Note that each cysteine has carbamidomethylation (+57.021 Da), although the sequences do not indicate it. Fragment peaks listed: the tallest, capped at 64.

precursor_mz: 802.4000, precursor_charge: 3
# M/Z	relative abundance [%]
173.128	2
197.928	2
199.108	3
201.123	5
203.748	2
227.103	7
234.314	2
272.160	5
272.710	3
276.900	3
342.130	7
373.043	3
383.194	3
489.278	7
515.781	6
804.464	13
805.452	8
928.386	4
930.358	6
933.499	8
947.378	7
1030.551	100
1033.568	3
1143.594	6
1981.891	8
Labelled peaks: y4 489.28 | y7 804.46 | y8 933.50 | y9 1030.55 | y9++ 515.78 | b7 947.38 | b3-H2O 342.13 | b7-NH3 930.36 | internal LS-CO 173.13 | internal PE-CO 199.11 | internal LS 201.12 | internal PE 227.10
Peptide: ETEFYNYITTLPETTLSQVR
Confidence: 90%
Not ruled out: none
PTMs: none
Molecular formula: C108H165N25O37
Theoretical neutral mass: 2404.1798 Da
Error: -0.7 ppm
Matched intensity: 77%
Order not fixed by the main ion series: E1-Y7, I8-L11, T14-L16, S17-R20

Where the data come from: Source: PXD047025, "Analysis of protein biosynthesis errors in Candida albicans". Sample organism: Candida albicans. Recorded for this sample: strain: T0; genotype: wild type; material: cells; medium: YPD; time: exponential phase (OD 1.0-1.5). Proteins were cut into peptides with trypsin. The peptides were measured on Q Exactive.